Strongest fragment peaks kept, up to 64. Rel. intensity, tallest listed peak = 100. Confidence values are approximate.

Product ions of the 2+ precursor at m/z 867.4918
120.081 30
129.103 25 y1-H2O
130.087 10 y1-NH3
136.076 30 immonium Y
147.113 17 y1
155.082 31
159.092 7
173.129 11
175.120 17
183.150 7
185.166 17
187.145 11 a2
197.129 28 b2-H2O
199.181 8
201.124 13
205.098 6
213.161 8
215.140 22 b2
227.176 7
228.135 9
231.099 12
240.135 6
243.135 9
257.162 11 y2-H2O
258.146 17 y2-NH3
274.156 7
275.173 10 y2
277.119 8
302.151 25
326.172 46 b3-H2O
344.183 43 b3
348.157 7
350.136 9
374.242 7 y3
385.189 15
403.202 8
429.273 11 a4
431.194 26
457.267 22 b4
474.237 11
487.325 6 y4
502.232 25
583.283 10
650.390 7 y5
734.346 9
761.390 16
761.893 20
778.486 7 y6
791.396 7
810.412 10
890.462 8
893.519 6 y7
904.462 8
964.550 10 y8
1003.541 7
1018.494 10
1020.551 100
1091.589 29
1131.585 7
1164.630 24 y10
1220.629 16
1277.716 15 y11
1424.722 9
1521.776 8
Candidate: TIELLAEADKYLVQK
How sure: 0.99
Modifications: none
Molecular formula: C79H132N18O25
Bonds covered: 12 of 14
Neutral mass: 1732.969 Da
Termini: one end was not made by the enzyme
Stretches of unproven order: T1-I2, A6-E7

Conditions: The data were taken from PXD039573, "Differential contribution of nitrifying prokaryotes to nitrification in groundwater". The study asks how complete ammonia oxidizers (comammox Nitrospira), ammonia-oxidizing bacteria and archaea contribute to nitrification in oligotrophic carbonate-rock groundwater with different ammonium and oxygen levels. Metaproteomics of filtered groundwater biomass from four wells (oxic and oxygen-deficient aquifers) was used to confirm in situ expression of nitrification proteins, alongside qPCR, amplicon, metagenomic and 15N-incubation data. Groundwater filtered on 0.2 µm filters; phenol-chloroform protein extraction, SDS-PAGE, in-gel trypsin digestion; nanoLC-MS/MS on Q Exactive HF with TriVersa NanoMate chip coupling; search against metagenome-assembled genome proteins. Experimental condition: material: groundwater filter biomass (0.2 µm); setting: karstic carbonate rock aquifer groundwater; extract: phenol-chloroform protein extract, in-gel tryptic digest. The protein sample was treated with trypsin for digestion. Fragmentation was carried out by HCD, with Q Exactive HF as the instrument.